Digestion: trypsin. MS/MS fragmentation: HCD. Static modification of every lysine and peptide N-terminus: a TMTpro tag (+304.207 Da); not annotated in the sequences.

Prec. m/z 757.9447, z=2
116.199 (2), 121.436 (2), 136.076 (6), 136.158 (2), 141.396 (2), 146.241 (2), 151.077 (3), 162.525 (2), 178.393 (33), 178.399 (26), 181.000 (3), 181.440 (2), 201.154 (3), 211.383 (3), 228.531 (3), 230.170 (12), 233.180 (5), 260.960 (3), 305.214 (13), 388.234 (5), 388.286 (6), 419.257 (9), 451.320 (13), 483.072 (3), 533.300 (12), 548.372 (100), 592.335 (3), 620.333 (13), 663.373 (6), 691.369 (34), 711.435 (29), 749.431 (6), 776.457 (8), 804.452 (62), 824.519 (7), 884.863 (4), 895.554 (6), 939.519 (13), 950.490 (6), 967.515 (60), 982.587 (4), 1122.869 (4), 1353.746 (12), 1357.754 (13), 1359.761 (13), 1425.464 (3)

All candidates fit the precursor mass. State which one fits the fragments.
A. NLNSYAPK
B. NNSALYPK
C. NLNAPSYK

(B)
The matched b and y ions number 4 for A, 12 for B and 2 for C.

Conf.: 0.99
Annotation:
imm. Y: 136.076
tag ion: 305.214
b1: 419.257
y1: 451.320
b2: 533.300
y2: 548.372
a3: 592.335
b3: 620.333
a4: 663.373
b4: 691.369
y3: 711.435
prec-NH3++: 749.431
a5: 776.457
b5: 804.452
y4: 824.519
y5: 895.554
a6: 939.519
b6-NH3: 950.490
b6: 967.515
y6: 982.587